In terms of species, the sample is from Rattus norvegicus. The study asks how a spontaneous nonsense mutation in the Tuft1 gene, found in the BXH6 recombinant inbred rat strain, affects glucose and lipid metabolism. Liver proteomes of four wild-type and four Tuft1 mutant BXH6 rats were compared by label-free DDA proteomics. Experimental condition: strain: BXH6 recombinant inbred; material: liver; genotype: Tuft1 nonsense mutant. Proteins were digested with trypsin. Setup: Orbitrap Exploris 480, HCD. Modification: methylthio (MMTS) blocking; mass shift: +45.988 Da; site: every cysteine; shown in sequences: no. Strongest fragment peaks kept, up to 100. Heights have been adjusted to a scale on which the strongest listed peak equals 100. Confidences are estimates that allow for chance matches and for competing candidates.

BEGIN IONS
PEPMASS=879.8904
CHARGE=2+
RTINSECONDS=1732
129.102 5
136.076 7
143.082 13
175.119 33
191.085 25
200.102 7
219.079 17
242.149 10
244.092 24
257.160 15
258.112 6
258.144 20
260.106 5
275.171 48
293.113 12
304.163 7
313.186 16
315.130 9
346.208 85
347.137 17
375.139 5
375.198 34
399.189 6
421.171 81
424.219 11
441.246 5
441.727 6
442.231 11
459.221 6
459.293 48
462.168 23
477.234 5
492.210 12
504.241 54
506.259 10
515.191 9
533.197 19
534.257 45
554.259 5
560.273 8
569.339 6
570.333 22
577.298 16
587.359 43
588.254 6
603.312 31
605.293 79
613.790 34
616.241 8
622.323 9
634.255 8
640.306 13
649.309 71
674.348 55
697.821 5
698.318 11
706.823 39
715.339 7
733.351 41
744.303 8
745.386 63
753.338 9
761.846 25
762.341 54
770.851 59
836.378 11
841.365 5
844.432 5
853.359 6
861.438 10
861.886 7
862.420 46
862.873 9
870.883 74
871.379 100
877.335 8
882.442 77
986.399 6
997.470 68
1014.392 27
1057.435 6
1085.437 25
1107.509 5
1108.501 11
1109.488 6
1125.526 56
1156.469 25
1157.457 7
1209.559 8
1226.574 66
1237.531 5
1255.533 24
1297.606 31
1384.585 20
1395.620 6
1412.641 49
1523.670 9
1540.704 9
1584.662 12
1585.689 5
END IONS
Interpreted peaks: 175.12: y1 | 304.16: y2 | 375.20: y3 | 504.24: y4 | 603.31: y5 | 674.35: y6 | 745.39: y7 | 882.44: y8 | 441.73: y8++ | 997.47: y9 | 1125.53: y10 | 1226.57: y11 | 613.79: y11++ | 1297.61: y12 | 649.31: y12++ | 1412.64: y13 | 706.82: y13++ | 1540.70: y14 | 770.85: y14++ | 836.38: y15++ | 219.08: b2 | 347.14: b3 | 462.17: b4 | 533.20: b5 | 634.26: b6 | 877.34: b8 | 1014.39: b9 | 1085.44: b10 | 1156.47: b11 | 1255.53: b12 | 1384.59: b13 | 1584.66: b15 | 1107.51: y10-H2O | 1108.50: y10-NH3 | 554.26: y10-H2O++ | 1209.56: y11-NH3 | 640.31: y12-H2O++ | 1395.62: y13-NH3 | 697.82: y13-H2O++ | 698.32: y13-NH3++ | 1523.67: y14-NH3 | 761.85: y14-H2O++ | 762.34: y14-NH3++ | 515.19: b5-H2O | 616.24: b6-H2O | 744.30: b7-H2O | 1237.53: b12-H2O | 191.09: a2 | 986.40: a9 | 1057.44: a10 | 870.88: precursor-H2O++ | 871.38: precursor-NH3++ | 143.08: internal AA | 242.15: internal AAV | 244.09: internal QD | 260.11: internal MQ | 315.13: internal QDA
Possible sequences:
#1 SMQDATQDHAAVEAER (prob. 99%)
Chemical formula: C69H111N23O29S; Calculated mass: 1757.7639 Da; Matched intensity: 65%; Bonds covered: 15 of 15; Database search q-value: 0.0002; Measured neutral mass: 1757.766 Da